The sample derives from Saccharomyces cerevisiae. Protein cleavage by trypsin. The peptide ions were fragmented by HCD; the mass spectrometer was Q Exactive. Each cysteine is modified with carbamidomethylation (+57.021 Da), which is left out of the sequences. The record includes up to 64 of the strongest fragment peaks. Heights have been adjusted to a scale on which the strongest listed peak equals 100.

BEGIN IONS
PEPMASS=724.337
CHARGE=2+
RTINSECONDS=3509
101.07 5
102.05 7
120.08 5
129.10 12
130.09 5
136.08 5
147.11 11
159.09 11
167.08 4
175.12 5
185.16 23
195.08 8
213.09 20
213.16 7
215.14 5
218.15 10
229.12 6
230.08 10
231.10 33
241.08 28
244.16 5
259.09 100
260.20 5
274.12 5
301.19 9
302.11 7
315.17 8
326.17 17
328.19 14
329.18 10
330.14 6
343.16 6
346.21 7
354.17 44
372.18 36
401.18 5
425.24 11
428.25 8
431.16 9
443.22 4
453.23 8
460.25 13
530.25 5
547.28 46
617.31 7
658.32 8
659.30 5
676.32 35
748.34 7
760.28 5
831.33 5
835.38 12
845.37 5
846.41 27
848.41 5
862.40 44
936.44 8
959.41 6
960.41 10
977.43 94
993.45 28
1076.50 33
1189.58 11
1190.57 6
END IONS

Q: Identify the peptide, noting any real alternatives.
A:
1) EELVDWESNQAK	secure

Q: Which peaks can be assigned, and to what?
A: 101.07: imm(Q) | 102.05: a1 | 129.10: y1-H2O | 130.09: y1-NH3 | 147.11: y1 | 159.09: imm(W) | 185.16: internal LV-CO | 213.16: internal LV | 218.15: y2 | 231.10: a2 | 241.08: b2-H2O | 259.09: b2 | 274.12: internal DW-CO | 302.11: internal DW | 328.19: internal LVD | 329.18: y3-NH3 | 330.14: internal SNQ | 346.21: y3 | 354.17: b3-H2O | 372.18: b3 | 401.18: internal SNQA | 431.16: internal DWE | 443.22: y4-NH3 | 453.23: b4-H2O | 460.25: y4 | 530.25: y5-NH3 | 547.28: y5 | 658.32: y6-H2O | 659.30: y6-NH3 | 676.32: y6 | 845.37: y7-NH3 | 862.40: y7 | 959.41: y8-H2O | 960.41: y8-NH3 | 977.43: y8 | 1076.50: y9 | 1189.58: y10

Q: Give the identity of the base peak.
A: m/z 259.09: b2, the first 2 residues (EE), charge 1+.

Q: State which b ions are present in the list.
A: b2 and b3.

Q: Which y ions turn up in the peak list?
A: y1, y2, y3, y4, y5, y6, y7, y8, y9 and y10.

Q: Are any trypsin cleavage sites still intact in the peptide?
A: It has none.